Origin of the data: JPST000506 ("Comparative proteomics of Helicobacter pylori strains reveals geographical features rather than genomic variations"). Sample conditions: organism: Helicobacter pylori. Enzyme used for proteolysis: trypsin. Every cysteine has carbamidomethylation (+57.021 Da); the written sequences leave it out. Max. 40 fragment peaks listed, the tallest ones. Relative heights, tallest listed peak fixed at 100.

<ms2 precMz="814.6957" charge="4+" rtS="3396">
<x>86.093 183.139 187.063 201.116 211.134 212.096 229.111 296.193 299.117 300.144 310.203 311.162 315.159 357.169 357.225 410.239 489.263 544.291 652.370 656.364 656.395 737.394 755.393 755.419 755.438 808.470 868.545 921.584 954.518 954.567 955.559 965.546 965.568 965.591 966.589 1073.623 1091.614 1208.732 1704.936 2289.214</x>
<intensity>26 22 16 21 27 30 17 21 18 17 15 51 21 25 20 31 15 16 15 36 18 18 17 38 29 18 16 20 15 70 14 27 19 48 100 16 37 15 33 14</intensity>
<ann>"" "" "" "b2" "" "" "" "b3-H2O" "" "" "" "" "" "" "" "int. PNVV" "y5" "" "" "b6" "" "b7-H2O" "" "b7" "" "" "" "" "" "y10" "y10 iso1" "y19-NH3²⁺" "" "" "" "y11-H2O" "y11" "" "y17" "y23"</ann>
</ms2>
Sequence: VTIMPNVVIGEGVEIGENSLIHPGVVIADGVK, 0.90
Formula: C145H243N37O45S; Monoisotopic mass: 3254.7584 Da; Precursor mass error: -1.5 ppm; Matched intensity: 38%; Bond coverage: 8 of 31; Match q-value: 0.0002; Protein: UDP-3-O-acylglucosamine N-acyltransferase (lpxD, A0ABD6QXD4); Position in protein: 109-140; Organism: Helicobacter pylori